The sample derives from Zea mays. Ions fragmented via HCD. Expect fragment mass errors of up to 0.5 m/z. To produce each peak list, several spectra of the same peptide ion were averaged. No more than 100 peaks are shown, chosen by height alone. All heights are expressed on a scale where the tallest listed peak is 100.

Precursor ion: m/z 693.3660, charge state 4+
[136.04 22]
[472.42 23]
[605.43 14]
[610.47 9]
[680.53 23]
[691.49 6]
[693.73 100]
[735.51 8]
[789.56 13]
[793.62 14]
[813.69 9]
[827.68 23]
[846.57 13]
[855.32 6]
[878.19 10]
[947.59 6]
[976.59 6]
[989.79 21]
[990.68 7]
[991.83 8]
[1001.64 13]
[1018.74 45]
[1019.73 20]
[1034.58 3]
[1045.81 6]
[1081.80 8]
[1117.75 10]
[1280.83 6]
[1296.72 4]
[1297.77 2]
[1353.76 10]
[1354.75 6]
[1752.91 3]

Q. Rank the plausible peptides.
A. GRDLYLAGESYAGHYVPQLAHAILR 99%

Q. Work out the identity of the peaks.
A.
136.04,Imm-Y
472.42,y4+
605.43,b5+
680.53,y6+
789.56,b7+
793.62,y7+
827.68,b15++
846.57,b8+
855.32,y15++
947.59,a9+
989.79,b18++
991.83,y18++
1001.64,y9-NH3+
1018.74,y9+
1019.73,y9+ isotope
1034.58,a10+
1081.80,b20++
1117.75,y10+
1280.83,y11+
1296.72,b12+
1297.77,b12+ isotope
1353.76,b13+
1354.75,b13+ isotope
1752.91,b16+

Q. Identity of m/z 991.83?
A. The peak at m/z 991.83 is assigned to y18++, which represents the last 18 residues (GESYAGHYVPQLAHAILR), charge 2+.